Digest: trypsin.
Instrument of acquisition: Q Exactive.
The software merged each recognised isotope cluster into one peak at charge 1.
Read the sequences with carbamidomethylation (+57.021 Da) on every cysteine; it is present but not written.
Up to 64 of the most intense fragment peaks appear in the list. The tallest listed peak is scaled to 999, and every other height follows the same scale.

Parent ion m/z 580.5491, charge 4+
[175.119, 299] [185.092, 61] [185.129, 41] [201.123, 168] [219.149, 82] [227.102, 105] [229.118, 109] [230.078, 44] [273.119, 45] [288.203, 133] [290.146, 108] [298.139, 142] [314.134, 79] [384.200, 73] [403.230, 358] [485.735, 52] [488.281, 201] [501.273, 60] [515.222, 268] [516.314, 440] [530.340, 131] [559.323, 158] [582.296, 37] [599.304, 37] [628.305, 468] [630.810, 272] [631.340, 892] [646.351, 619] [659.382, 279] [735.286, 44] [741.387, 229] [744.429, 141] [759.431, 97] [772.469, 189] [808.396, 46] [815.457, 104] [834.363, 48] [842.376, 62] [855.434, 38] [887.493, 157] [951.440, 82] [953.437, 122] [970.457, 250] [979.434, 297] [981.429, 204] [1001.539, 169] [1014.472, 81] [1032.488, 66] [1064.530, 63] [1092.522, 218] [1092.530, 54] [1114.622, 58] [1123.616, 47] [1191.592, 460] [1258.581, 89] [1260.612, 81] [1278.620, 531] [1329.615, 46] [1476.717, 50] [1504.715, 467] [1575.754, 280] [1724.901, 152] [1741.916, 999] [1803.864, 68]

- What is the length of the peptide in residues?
  Number of residues: 20.

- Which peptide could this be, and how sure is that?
  FVHSENQHLVSPEALDLLDR (0.99)

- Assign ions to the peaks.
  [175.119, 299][y1] [185.092, 61][internal SP] [185.129, 41][internal AL] [201.123, 168][internal LD-CO] [219.149, 82][a2] [227.102, 105][internal PE] [229.118, 109][internal LD] [230.078, 44][?] [273.119, 45][y2-NH3] [288.203, 133][?] [290.146, 108][y2] [298.139, 142][internal PEA] [314.134, 79][internal SPE] [384.200, 73][b3] [403.230, 358][y3] [485.735, 52][?] [488.281, 201][?] [501.273, 60][?] [515.222, 268][?] [516.314, 440][y4] [530.340, 131][?] [559.323, 158][?] [582.296, 37][?] [599.304, 37][?] [628.305, 468][?] [630.810, 272][b11-H2O²⁺] [631.340, 892][y5] [646.351, 619][?] [659.382, 279][?] [735.286, 44][?] [741.387, 229][?] [744.429, 141][y6] [759.431, 97][?] [772.469, 189][?] [808.396, 46][?] [815.457, 104][y7] [834.363, 48][?] [842.376, 62][b7] [855.434, 38][?] [887.493, 157][?] [951.440, 82][a8] [953.437, 122][?] [970.457, 250][?] [979.434, 297][b8] [981.429, 204][?] [1001.539, 169][?] [1014.472, 81][?] [1032.488, 66][?] [1064.530, 63][b19-NH3²⁺] [1092.522, 218][b9] [1092.530, 54][?] [1114.622, 58][?] [1123.616, 47][?] [1191.592, 460][b10] [1258.581, 89][?] [1260.612, 81][b11-H2O] [1278.620, 531][b11] [1329.615, 46][?] [1476.717, 50][a13] [1504.715, 467][b13] [1575.754, 280][b14] [1724.901, 152][?] [1741.916, 999][?] [1803.864, 68][b16]